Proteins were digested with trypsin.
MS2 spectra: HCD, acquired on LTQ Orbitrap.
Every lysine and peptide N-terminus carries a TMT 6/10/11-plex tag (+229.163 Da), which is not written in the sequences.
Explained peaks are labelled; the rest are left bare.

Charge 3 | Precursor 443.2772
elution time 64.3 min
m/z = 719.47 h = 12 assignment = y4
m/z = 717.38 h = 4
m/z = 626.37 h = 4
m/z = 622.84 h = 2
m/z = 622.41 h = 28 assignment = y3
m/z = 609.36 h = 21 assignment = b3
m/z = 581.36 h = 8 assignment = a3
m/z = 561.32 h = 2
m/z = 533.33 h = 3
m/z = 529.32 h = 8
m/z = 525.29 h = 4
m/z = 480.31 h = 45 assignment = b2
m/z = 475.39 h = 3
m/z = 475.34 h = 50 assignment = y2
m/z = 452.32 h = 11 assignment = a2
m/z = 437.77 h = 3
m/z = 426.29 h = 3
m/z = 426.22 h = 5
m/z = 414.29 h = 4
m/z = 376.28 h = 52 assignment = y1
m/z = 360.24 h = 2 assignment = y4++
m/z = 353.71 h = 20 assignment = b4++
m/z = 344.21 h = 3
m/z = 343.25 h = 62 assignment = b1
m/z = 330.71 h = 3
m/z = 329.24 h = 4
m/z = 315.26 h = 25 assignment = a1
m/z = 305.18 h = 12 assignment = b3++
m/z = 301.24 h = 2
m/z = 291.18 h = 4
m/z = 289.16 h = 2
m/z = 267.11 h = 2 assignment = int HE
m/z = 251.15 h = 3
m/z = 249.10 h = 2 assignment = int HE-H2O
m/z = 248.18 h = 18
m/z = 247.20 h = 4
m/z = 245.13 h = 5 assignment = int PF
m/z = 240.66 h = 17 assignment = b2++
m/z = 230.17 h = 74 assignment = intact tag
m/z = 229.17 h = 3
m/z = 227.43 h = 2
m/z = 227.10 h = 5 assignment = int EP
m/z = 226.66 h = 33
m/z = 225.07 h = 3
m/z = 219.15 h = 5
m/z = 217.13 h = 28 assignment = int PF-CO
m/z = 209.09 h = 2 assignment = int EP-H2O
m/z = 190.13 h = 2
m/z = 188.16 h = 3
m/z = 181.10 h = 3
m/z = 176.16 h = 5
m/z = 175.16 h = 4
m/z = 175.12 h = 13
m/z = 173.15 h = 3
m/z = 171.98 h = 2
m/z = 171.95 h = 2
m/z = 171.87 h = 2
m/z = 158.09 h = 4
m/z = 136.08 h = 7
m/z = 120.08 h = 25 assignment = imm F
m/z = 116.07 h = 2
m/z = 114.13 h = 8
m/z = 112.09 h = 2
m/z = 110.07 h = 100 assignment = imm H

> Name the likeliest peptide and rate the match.
LHEPFVK
Estimated confidence: 99%
Could also be: n/a

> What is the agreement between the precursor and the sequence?
With a calculated m/z of 443.2761, the error comes to +2.4 ppm.

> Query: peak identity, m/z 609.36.
At m/z 609.36 the ion is b3, which denotes the first 3 residues (LHE), charge 1+.

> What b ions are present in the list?
b1, b2, b3 and b4.

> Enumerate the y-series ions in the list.
y1, y2, y3 and y4.